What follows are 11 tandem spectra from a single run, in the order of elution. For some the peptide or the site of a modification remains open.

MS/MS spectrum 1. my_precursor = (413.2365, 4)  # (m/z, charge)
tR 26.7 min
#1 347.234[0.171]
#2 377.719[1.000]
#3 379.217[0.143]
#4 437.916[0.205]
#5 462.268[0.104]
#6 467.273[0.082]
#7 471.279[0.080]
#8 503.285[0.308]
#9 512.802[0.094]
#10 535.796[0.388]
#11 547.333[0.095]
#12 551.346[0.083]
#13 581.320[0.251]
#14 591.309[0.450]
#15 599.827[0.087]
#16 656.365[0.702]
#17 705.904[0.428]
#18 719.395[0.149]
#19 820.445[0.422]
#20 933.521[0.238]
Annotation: y3 +LSK at 347.23 | y5 +ED at 591.31 | y6 +K at 719.40 | y7 +T at 820.45 | y8 +L at 933.52 | y8(2+) at 467.27 | y9(2+) +H at 535.80 | y10(2+) +Q at 599.83 | y11(2+) +L at 656.37 | y11(3+) at 437.92 | y12(2+) +V at 705.90 | y13(3+) +P at 503.29 | y13(4+) at 377.72
Peptide: AAPVLQHLTKEDLSK [99%]
Monoisotopic mass: 1648.9148 Da; Share of listed intensity explained: 84%; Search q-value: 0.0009

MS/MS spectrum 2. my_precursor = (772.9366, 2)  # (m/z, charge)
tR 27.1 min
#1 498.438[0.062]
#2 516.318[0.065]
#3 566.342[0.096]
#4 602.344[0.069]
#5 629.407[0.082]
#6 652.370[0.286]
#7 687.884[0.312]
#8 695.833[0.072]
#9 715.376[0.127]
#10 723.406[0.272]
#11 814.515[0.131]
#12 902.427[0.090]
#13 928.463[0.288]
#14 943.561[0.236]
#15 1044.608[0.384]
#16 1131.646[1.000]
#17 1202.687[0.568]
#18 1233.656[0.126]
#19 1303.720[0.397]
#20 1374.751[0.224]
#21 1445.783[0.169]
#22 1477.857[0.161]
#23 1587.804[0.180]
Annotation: y4 at 516.32 | y5 +L at 629.41 | y6 +K(cam) at 814.52 | y7 +E at 943.56 | y8 +T at 1044.61 | y9 +S at 1131.65 | y10 +A at 1202.69 | y11 +T at 1303.72 | y11(2+) at 652.37 | y12 +A at 1374.75 | y12(2+) at 687.88 | y13 +A at 1445.78 | y13(2+) at 723.41
Peptide: VAATASTEK(cam)LELVR [75%]

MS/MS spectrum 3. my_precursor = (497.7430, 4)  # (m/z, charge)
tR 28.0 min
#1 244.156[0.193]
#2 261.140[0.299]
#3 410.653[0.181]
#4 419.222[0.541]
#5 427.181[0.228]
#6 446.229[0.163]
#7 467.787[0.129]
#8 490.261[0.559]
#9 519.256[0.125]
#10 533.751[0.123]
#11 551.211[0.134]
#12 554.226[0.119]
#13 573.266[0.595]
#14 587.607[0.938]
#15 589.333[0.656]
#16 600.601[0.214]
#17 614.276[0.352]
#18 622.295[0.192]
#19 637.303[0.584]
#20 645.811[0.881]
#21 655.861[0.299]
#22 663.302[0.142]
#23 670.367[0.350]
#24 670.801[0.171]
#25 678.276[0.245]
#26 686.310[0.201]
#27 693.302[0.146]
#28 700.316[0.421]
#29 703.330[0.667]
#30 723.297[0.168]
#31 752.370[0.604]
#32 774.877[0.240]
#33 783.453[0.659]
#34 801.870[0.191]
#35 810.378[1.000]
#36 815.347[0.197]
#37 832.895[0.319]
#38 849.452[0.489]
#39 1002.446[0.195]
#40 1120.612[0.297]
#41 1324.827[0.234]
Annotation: y4 at 419.22 | y5 +A at 490.26 | y6 +V at 589.33 | y8 +PY at 849.45 | y14(2+) at 774.88 | y16(3+) +PD at 587.61 | b6 at 678.28 | b9 +PQV at 1002.45 | b12(2+) +HPY at 700.32
Peptide: INPDVDPQVHPYVATGNK and an aluminium ion in place of three protons (+23.958 Da), position not fixed by the fragments [40%]

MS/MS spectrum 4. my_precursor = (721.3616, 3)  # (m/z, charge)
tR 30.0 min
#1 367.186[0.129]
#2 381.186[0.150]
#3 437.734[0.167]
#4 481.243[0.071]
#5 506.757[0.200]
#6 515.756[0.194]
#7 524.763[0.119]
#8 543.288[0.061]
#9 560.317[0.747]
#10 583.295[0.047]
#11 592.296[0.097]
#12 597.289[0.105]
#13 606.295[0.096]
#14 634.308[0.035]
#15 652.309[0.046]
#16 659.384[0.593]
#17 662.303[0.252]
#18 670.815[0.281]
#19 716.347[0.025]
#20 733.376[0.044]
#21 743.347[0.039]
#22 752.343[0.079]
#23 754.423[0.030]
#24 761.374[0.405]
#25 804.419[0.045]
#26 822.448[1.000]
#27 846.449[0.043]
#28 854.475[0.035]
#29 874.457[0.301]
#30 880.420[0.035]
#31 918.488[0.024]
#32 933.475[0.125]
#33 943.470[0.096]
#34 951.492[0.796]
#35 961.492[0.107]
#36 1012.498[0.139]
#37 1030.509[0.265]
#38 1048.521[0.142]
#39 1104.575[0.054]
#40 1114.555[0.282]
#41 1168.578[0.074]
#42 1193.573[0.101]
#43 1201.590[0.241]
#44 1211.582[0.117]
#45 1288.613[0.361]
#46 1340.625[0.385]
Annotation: y5 at 560.32 | y6 +V at 659.38 | y7 +Y at 822.45 | y8 +E at 951.49 | y9 +Y at 1114.56 | y10 +S at 1201.59 | y11 +S at 1288.61 | b7 at 662.30 | b8 +V at 761.37 | b8(2+) at 381.19 | b9 +L at 874.46 | b9(2+) at 437.73 | b10 +S at 961.49 | b10(2+) at 481.24 | b11 +S at 1048.52 | b11(2+) at 524.76 | b12 +Y at 1211.58 | b12(2+) at 606.30 | b13 +E at 1340.63 | b13(2+) at 670.82 | b14(2+) +Y at 752.34 | y5-NH3 at 543.29 | y8-H2O at 933.48 | y10-H2O(2+) at 592.30 | b10-H2O at 943.47 | b11-H2O at 1030.51 | b11-H2O(2+) at 515.76 | b12-H2O at 1193.57 | b12-H2O(2+) at 597.29 | a7 at 634.31 | a8 at 733.38
Peptide: GTGTHHAVLSSYEYVSQGLR [90%]
Monoisotopic mass: 2161.0552 Da; Share of listed intensity explained: 89%; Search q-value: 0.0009

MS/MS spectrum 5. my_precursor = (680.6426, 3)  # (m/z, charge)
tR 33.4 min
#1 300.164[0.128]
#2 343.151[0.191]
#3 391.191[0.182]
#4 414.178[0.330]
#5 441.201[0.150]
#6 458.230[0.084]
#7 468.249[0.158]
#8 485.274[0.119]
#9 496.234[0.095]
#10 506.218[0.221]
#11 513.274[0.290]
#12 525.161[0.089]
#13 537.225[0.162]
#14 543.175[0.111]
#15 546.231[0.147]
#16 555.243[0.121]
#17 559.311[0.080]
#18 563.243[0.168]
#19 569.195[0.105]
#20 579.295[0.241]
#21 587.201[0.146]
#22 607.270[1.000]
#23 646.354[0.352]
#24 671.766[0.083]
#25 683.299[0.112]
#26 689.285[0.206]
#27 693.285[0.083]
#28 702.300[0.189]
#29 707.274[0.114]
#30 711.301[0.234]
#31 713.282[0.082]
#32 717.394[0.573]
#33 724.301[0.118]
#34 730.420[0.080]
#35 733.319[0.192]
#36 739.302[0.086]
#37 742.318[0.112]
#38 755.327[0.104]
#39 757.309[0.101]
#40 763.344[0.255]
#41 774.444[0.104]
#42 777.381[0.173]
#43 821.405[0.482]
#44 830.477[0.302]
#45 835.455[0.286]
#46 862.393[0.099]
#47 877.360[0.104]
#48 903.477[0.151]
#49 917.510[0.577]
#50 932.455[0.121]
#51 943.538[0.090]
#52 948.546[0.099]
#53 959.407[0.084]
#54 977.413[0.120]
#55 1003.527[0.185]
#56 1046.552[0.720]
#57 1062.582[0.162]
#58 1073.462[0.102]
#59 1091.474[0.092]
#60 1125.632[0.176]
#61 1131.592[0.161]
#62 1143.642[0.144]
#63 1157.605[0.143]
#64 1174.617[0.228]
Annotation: y3 +DTR at 391.19 | y4 +D at 506.22 | y5 +T at 607.27 | y7 +TI at 821.41 | b5 at 513.27 | b8 +PLD(al) at 862.39 | b9 +D at 977.41 | b10 +N at 1091.47 | y13-H2O(2+) at 755.33 | b5-NH3 at 496.23 | b9-H2O at 959.41 | b10-H2O at 1073.46 | a5 at 485.27
Peptide: ADLNVPLDDNQTITDDTR, carrying an aluminium ion in place of three protons (+23.958 Da) at an undetermined site [40%]

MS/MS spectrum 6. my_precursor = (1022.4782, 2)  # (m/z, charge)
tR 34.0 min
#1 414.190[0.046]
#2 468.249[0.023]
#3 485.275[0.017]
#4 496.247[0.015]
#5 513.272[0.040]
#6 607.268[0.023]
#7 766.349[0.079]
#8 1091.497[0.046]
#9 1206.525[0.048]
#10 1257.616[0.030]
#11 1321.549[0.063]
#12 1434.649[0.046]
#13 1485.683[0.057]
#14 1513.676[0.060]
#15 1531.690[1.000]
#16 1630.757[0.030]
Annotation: y5 at 607.27 | y9 at 1091.50 | y10 +D at 1206.53 | y11 +D at 1321.55 | y12 +L at 1434.65 | y13 +P at 1531.69 | y13(2+) at 766.35 | y14 +V at 1630.76 | b5 at 513.27 | y13-H2O at 1513.68 | a5 at 485.28
Peptide: ADLNVPLDDNQT(fo)ITDDTR [35%]

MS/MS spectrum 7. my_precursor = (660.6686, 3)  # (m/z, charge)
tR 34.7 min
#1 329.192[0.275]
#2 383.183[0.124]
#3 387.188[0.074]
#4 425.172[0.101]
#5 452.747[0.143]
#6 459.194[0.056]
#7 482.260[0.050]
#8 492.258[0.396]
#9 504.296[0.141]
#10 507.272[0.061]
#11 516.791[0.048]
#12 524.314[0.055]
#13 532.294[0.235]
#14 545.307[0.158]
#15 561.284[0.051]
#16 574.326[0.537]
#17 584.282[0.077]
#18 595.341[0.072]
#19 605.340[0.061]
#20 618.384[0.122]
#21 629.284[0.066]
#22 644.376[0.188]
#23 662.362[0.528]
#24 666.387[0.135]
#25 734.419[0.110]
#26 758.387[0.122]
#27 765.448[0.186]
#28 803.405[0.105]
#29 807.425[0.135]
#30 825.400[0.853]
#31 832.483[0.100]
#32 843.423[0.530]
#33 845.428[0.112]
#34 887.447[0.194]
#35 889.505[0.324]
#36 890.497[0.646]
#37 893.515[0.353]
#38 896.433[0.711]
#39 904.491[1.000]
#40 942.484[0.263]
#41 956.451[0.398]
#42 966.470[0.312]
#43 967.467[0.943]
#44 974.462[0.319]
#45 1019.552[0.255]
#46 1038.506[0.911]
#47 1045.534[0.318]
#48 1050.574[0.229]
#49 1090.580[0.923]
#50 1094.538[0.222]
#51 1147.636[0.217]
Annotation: y3 +GPR at 329.19 | y4 +Y at 492.26 | y5 +I at 605.34 | y6 +G at 662.36 | y7 +M(diox) at 825.40 | y8 +A at 896.43 | y9 +A at 967.47 | y10 +A at 1038.51 | b9 at 843.42 | b10 +V at 942.48
Peptide: LTGITGGDQVAAAM(diox)GIYGPR [40%]

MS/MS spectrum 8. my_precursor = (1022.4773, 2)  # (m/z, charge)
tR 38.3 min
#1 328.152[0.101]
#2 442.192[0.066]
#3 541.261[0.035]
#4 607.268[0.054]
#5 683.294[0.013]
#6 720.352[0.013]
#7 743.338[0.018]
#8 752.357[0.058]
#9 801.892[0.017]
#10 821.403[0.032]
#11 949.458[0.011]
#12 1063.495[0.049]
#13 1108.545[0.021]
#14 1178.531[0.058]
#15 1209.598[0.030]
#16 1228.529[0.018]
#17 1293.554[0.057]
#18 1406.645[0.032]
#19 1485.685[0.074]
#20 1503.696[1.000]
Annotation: y5 at 607.27 | y6 +I at 720.35 | y7 +T at 821.40 | y8 +Q at 949.46 | y9 +N at 1063.50 | y10 +D at 1178.53 | y11 +D at 1293.55 | y12 +L at 1406.65 | y13 +P at 1503.70 | y13(2+) at 752.36 | y14(2+) +V at 801.89 | b3 +(fo)-ADL at 328.15 | b4 +N at 442.19 | b5 +V at 541.26 | y13-H2O at 1485.69 | y13-H2O(2+) at 743.34
Peptide: (fo)-ADLNVPLDDNQTITDDTR [85%]
Monoisotopic mass: 2042.9393 Da; Share of listed intensity explained: 95%; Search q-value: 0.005; Source protein: Phosphoglycerate kinase 1, chloroplastic (PGK1, Q9LD57); Species: Arabidopsis thaliana

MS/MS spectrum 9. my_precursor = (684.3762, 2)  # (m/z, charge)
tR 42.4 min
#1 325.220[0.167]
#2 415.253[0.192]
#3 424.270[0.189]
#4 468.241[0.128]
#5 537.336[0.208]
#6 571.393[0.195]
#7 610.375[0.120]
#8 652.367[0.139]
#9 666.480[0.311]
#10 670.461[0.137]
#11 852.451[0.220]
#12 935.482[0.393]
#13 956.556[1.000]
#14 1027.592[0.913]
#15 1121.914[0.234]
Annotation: y4 at 415.25 | b6 at 537.34 | b7 +D at 652.37 | b9 +EA at 852.45 | b10-H2O at 935.48
Peptide: PGVVALDEATPVTV [90%]
Monoisotopic mass: 1366.7344 Da; Share of listed intensity explained: 25%; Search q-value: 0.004

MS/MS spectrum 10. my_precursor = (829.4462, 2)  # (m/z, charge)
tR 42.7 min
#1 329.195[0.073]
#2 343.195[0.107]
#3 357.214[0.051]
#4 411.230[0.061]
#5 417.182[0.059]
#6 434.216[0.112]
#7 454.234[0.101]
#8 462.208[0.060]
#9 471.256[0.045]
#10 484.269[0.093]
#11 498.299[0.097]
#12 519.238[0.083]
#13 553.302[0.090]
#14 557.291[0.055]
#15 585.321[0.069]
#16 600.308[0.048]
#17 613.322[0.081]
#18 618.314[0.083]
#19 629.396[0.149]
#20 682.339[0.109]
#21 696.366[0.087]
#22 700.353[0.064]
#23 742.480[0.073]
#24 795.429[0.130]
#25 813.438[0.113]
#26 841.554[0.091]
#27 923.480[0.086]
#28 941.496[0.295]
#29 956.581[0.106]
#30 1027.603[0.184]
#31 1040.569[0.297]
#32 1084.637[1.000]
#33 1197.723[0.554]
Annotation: y5 at 519.24 | y6 +V at 618.31 | b5 at 484.27 | b6 +E at 613.32 | b7 +S at 700.35 | b8 +I at 813.44 | b9 +Q at 941.50 | b10 +V at 1040.57 | y6-H2O at 600.31 | b7-H2O at 682.34 | b8-H2O at 795.43 | b9-H2O at 923.48 | int VSGL at 357.21
Peptide: VGDVIESIQVVSGLEN [90%]
Monoisotopic mass: 1656.8570 Da; Share of listed intensity explained: 33%; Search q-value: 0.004

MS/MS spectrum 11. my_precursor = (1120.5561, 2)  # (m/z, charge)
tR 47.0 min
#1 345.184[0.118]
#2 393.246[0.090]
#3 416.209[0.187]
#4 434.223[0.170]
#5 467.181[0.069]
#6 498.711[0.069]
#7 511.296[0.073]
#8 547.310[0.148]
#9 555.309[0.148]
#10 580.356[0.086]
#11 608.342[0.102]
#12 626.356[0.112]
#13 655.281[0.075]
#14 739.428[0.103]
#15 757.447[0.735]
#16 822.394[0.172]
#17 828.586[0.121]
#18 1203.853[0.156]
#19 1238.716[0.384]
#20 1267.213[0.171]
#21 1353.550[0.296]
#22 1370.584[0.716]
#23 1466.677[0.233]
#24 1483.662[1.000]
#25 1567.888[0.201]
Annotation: y5 at 434.22 | y6 +I at 547.31 | y8 +PI at 757.45 | b7 at 822.39 | b12 at 1370.58 | b13 +I at 1483.66 | y5-H2O at 416.21 | y8-H2O at 739.43 | b12-NH3 at 1353.55 | int SSYE at 467.18
Peptide: ELLSSYEFNGDDIPIISGSAL [90%]
Monoisotopic mass: 2239.0896 Da; Share of listed intensity explained: 63%; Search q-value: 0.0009

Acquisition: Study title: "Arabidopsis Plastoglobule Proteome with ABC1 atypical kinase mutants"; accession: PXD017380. Derived from Arabidopsis thaliana. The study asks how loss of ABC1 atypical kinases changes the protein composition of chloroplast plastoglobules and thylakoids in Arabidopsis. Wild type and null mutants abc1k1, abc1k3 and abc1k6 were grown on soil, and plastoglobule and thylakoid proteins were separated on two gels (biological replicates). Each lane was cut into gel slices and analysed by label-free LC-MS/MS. Recorded for this sample: strain: Col-0; time: 2.5 weeks growth; medium: soil, 16 hour photoperiod. For digestion, trypsin was used. The data come from Q Exactive.